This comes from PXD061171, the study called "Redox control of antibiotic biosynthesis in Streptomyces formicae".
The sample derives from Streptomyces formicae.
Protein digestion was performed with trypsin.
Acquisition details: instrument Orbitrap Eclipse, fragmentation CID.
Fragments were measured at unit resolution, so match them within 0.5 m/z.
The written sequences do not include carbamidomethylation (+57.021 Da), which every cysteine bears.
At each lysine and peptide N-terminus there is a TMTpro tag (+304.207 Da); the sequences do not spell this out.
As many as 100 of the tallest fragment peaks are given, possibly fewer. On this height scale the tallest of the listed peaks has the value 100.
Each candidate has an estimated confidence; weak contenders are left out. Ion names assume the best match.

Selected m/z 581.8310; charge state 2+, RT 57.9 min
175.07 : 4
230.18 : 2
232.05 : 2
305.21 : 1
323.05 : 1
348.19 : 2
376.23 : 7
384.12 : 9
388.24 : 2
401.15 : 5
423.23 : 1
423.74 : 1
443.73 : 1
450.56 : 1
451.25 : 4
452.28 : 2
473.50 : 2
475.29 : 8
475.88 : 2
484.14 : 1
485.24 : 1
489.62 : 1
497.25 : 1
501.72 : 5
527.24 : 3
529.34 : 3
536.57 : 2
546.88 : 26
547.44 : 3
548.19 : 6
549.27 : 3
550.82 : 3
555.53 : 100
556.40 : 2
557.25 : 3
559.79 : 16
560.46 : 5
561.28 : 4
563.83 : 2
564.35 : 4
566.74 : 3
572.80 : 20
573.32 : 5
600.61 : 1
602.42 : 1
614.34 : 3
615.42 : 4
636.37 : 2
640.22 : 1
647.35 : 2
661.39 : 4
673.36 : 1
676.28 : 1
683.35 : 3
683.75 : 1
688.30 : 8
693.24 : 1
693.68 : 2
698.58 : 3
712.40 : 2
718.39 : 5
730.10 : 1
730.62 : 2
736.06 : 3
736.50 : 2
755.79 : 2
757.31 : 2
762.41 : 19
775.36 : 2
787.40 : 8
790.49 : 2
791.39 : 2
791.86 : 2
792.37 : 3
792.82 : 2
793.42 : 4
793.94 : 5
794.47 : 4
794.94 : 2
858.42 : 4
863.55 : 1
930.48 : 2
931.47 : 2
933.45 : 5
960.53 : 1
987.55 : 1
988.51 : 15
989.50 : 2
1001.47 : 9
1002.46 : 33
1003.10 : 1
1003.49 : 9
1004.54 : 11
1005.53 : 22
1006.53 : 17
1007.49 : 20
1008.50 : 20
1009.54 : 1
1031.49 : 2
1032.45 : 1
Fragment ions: 175.07: y(1) +R, 401.15: y(3) +PE, 688.30: y(5) +WT, 787.40: y(6) +V, 376.23: b(1) +A, 475.29: b(2) +V, 661.39: b(3) +W, 762.41: b(4) +T, 988.51: b(6) +PE, 384.12: y(3)-NH3, 572.80: precursor-H2O^2, 989.50: b(6)+i
Proposed peptide: AVWTPER (probable, 90%)
Mods: only the fixed ones; Chemical formula: C47[13C]7H84N12[15N]2O14; Calculated mass: 1161.6467 Da; Error: +0.6 ppm; Share of listed intensity explained: 19%; Backbone bonds with an ion: 5 of 6; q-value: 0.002; Species: Streptomyces formicae; Observed mass: 1161.647 Da; Order not shown by the fragments: P5-E6